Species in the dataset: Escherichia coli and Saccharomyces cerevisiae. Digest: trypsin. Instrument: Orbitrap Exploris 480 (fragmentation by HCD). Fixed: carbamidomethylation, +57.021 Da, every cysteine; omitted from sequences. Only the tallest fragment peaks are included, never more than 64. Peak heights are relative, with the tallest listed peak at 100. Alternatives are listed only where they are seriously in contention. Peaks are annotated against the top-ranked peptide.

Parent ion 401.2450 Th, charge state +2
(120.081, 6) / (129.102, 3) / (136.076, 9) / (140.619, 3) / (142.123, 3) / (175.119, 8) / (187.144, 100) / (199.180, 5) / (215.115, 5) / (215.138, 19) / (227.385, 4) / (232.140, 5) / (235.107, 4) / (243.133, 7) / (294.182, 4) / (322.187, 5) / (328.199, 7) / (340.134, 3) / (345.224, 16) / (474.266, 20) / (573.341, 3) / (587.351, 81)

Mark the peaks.
y1 (175.12) | y2 (232.14) | y3 (345.22) | y4 (474.27) | y5 (587.35) | y5^2 (294.18) | b2 (215.14) | y2-17 (215.12) | y3-17 (328.20) | a2 (187.14) | int. LE (243.13)

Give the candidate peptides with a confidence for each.
TILELGR 99%